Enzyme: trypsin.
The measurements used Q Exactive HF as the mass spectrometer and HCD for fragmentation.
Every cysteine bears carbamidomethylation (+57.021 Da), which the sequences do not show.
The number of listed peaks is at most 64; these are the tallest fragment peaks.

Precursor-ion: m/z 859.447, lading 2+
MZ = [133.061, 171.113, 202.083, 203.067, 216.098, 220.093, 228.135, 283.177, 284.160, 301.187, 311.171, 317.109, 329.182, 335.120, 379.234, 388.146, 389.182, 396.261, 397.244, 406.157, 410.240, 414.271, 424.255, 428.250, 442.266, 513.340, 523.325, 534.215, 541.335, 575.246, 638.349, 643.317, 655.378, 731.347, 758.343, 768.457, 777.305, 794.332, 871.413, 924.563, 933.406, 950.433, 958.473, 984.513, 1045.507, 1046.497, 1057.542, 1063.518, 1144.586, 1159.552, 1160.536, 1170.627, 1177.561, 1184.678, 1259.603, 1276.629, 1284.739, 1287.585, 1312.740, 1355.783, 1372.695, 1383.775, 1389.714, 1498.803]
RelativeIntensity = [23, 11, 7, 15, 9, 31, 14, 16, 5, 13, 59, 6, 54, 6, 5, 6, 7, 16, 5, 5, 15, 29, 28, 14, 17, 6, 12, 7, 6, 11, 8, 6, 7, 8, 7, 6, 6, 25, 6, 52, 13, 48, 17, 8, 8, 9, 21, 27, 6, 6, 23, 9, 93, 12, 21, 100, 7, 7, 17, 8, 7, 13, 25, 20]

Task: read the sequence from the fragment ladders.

For precursor m/z 859.447 and charge 2+: neutral mass 1716.879 Da.

The y ions, taken from the C-terminus, build up from water plus a proton (19.018):
y1 133.061: +114.043 = N
y2 220.093: +87.032 = S
y3 335.120: +115.027 = D
y4 406.157: +71.037 = A
y5 534.215: +128.058 = Q
y7 794.332: +260.117 = a gap that fits L/I + M(+15.99), or P + Y (order open)
y8 950.433: +156.101 = R
y9 1063.518: +113.085 = L/I
y10 1177.561: +114.043 = N
y11 1276.629: +99.068 = V
y12 1389.714: +113.085 = L/I
Last y ion to MH+: 328.17 = a gap, not read here

b series read N-terminus first; origin at a proton (1.007):
b2 171.113: +170.106 = a gap that fits A + V, or G + L/I (order open)
b3 228.135: +57.022 = G
b4 329.182: +101.047 = T
b5 442.266: +113.084 = L/I
b6 541.335: +99.069 = V
b7 655.378: +114.043 = N
b8 768.457: +113.079 = L/I
b9 924.563: +156.106 = R
b11 1184.678: +260.115 = a gap that fits L/I + M(+15.99), or P + Y (order open)
b12 1312.740: +128.062 = Q
b13 1383.775: +71.035 = A
b14 1498.803: +115.028 = D
From the final b ion to the whole peptide (MH+ minus water): 201.07 = a gap that fits N + S (order open)

Result: (170.106 Da)GTLVNLR(260.115 Da)QADSN, incomplete where a mass is shown. I and L are not distinguished.

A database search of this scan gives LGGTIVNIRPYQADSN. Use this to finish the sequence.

The gap of 170.106 is LG, calculated 170.106.
The gap of 260.115 is PY, calculated 260.116.
Calculated mass 1716.879 Da; observed 1716.879 Da.

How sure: firm
Annotation:
y1	133.061
b2	171.113
y2-H2O	202.083
y2-NH3	203.067
internal GGT	216.098
y2	220.093
b3	228.135
a4	301.187
b4-H2O	311.171
y3-H2O	317.109
b4	329.182
y3	335.120
y4-H2O	388.146
internal PYQ	389.182
y4	406.157
a5	414.271
b5-H2O	424.255
internal TIVN	428.250
b5	442.266
a6	513.340
b6-H2O	523.325
y5	534.215
b6	541.335
internal PYQAD	575.246
b7-NH3	638.349
b7	655.378
b8	768.457
y7-NH3	777.305
y7	794.332
b9	924.563
y8-NH3	933.406
y8	950.433
y9-H2O	1045.507
y9-NH3	1046.497
y9	1063.518
y10-H2O	1159.552
y10-NH3	1160.536
y10	1177.561
b11	1184.678
y11-NH3	1259.603
y11	1276.629
a12	1284.739
b12	1312.740
a13	1355.783
y12-NH3	1372.695
b13	1383.775
y12	1389.714
b14	1498.803